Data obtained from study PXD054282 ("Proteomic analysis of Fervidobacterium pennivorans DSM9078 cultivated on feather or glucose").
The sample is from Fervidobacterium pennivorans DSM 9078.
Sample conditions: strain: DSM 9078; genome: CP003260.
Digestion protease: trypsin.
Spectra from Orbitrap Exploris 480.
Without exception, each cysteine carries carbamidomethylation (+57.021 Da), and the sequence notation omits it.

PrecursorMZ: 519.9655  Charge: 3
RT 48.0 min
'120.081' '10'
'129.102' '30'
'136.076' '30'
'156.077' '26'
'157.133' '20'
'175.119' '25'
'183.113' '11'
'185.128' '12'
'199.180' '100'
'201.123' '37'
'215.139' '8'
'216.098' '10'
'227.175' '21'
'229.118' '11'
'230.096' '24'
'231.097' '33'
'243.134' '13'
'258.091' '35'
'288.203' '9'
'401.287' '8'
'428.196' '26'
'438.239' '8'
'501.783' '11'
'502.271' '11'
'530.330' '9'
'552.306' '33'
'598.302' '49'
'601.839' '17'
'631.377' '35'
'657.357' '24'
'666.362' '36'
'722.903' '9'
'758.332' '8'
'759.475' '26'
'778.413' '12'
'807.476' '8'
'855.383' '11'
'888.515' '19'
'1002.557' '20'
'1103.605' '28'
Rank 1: LIEVTNEKTEILR - confident
Chemical formula: C68H120N18O23 | Matched intensity: 63% | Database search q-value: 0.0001 | Observed mass: 1556.875 Da | Order taken from the database: none
Identified fragments: y1 = 175.119 | y2 = 288.203 | y3 = 401.287 | y4 = 530.330 | y5 = 631.377 | y6 = 759.475 | y7 = 888.515 | y8 = 1002.557 | y8++ = 501.783 | y9 = 1103.605 | y9++ = 552.306 | y10++ = 601.839 | y11++ = 666.362 | y12++ = 722.903 | b2 = 227.175 | y11-H2O++ = 657.357 | a2 = 199.180 | internal-VT-H2O = 183.113 | internal-VT = 201.123 | internal-IE-CO = 215.139 | internal-TN = 216.098 | internal-EV = 229.118 | internal-TE = 231.097 | internal-IE = 243.134